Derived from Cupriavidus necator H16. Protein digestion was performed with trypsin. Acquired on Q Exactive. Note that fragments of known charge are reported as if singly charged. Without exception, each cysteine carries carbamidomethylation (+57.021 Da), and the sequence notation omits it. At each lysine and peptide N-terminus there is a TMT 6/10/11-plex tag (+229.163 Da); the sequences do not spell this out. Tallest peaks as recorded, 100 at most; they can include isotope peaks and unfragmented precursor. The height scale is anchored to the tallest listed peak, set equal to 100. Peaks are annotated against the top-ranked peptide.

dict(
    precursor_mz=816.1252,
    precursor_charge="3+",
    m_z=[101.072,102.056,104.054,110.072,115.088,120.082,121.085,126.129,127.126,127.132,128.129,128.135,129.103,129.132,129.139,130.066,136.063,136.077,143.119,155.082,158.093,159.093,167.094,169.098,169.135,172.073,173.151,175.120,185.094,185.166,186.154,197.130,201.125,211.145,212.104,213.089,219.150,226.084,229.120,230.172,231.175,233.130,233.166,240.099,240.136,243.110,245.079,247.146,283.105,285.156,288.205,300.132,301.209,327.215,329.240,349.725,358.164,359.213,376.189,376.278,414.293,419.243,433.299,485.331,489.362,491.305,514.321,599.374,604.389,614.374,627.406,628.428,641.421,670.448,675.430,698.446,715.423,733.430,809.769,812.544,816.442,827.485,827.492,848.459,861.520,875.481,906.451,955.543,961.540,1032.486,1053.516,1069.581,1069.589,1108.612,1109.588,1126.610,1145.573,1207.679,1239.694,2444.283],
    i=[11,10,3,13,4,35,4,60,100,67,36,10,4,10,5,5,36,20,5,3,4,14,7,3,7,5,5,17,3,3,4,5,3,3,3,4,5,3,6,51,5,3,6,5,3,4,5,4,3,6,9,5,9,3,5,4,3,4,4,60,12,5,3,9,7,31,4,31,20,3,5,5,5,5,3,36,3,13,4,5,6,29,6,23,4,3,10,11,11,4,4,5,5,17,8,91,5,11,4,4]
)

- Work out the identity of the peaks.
  127.13 reporter, 1126.61 b9, 127.13 reporter, 126.13 reporter, 376.28 y1, 230.17 tag ion, 128.13 reporter, 698.45 b5, 120.08 immonium F, 491.31 y2, 599.37 b4, 827.49 b6, 848.46 y5, 604.39 y3, 1108.61 y7, 733.43 y4, 414.29 b2, 961.54 y6, 955.54 b7, 1207.68 y8, 101.07 immonium Q, 102.06 immonium E, 129.13 reporter, 128.14 reporter, 485.33 b3, 301.21 b1, 1109.59 b9-NH3, 229.12 int. VE, 285.16 int. ANV, 129.14 reporter, 1069.58 b8, 245.08 int. DE, 300.13 int. QNG, 172.07 int. NG, 670.45 a5, 231.18 tag ion isotope, 219.15 int. VF-CO, 376.19 int. FLD, 243.11 int. QN, 247.15 int. VF, 1239.69 b10, 121.09 immonium F isotope, 201.13 int. VE-CO, 715.42 y4-H2O, 358.16 int. LDE

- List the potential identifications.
  AIANVEQNGIVFLDEIDK (confidence 99%)

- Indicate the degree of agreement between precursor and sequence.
  The expected m/z is 816.1246, making the error +0.7 ppm.

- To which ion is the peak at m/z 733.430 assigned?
  mz=733.430; ion=y4; description=the last 4 residues (EIDK), charge 1+